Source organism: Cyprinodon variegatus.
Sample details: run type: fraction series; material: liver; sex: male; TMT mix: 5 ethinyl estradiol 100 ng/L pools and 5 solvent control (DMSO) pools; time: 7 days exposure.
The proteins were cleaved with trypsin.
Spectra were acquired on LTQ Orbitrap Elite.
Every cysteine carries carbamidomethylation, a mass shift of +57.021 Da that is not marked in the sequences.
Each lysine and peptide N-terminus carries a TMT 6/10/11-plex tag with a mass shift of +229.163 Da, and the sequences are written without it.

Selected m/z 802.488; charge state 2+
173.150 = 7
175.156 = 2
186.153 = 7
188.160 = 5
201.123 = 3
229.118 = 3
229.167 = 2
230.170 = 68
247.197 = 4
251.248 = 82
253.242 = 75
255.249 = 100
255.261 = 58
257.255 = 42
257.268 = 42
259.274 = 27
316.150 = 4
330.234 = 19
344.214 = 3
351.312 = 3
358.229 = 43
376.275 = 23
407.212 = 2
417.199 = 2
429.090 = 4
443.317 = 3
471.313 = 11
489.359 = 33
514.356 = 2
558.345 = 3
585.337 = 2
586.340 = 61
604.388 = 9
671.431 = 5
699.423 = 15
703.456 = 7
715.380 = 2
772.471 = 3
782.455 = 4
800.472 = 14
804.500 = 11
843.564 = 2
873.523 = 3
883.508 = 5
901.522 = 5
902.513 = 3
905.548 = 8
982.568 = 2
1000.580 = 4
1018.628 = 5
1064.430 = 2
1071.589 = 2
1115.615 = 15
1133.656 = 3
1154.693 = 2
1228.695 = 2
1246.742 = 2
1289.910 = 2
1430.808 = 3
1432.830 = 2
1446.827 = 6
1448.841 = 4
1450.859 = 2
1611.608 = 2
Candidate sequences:
  QLDLTTVDLK 99%
Mods: only the fixed ones
Chemical formula: C66[13C]8H128N14[15N]2O22
Calculated monoisotopic mass: 1602.9598 Da
Explained intensity: 44%
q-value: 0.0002
Protein: Mesencephalic astrocyte-derived neurotrophic factor (A0A3Q2EF80)
Taxon: Cyprinodon variegatus
Fragment annotation: y1 (376.28), y2 (489.36), y3 (604.39), y4 (703.46), y5 (804.50), y6 (905.55), y7 (1018.63), y8 (1133.66), y9 (1246.74), b1 (358.23), b2 (471.31), b3 (586.34), b4 (699.42), b5 (800.47), b6 (901.52), b7 (1000.58), b8 (1115.62), b9 (1228.70), b5-H2O (782.46), b6-H2O (883.51), b7-H2O (982.57), a1 (330.23), a2 (443.32), a3 (558.35), a4 (671.43), a5 (772.47), a6 (873.52), int(TVD) (316.15), int(TTVD) (417.20), cleaved tag (230.17)